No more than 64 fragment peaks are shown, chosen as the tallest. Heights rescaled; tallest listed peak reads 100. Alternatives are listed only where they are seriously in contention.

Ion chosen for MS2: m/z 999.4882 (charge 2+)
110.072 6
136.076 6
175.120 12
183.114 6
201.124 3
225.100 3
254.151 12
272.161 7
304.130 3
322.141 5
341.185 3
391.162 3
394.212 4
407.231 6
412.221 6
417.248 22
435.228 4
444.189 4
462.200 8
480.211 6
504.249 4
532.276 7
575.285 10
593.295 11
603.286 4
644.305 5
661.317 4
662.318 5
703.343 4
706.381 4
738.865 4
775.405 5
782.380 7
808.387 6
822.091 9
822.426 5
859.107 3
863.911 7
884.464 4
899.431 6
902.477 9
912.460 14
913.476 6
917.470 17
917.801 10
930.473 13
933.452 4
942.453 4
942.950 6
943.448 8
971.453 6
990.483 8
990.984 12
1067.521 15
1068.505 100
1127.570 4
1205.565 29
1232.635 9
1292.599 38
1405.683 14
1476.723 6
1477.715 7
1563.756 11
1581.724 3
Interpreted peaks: 175.12: y1 | 417.25: y3 | 532.28: y4 | 661.32: y5 | 808.39: y6 | 971.45: y7 | 1068.51: y8 | 1205.57: y9 | 603.29: y9^2+ | 1292.60: y10 | 1405.68: y11 | 703.34: y11^2+ | 1476.72: y12 | 738.87: y12^2+ | 1563.76: y13 | 782.38: y13^2+ | 863.91: y14^2+ | 899.43: y15^2+ | 942.95: y16^2+ | 201.12: b2 | 272.16: b3 | 435.23: b4 | 593.30: b6 | 706.38: b7 | 930.47: b9 | 1581.72: b14 | 183.11: b2-H2O | 254.15: b3-H2O | 504.25: b5-H2O | 575.29: b6-H2O | 775.41: b8-H2O | 912.46: b9-H2O | 407.23: a4 | 902.48: a9 | 990.48: precursor-H2O^2+ | 990.98: precursor-NH3^2+ | 225.10: int(SH) | 304.13: int(SAY-H2O) | 322.14: int(SAY) | 110.07: H immonium | 136.08: Y immonium | 943.45: y16^2+ M+1 | 1477.72: y12 M+1
Hits:
  ISAYSALSHPYFQ(+0.98)DLER - confident, 99%
Modified residues: deamidation on Q13
Calculated mass: 1996.9531 Da
Matched intensity: 78%
Backbone bonds with an ion: 15 of 16
Organism: Homo sapiens
Observed mass: 1996.962 Da

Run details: Sample species: Homo sapiens. The digest was prepared with trypsin. Frag. method: HCD.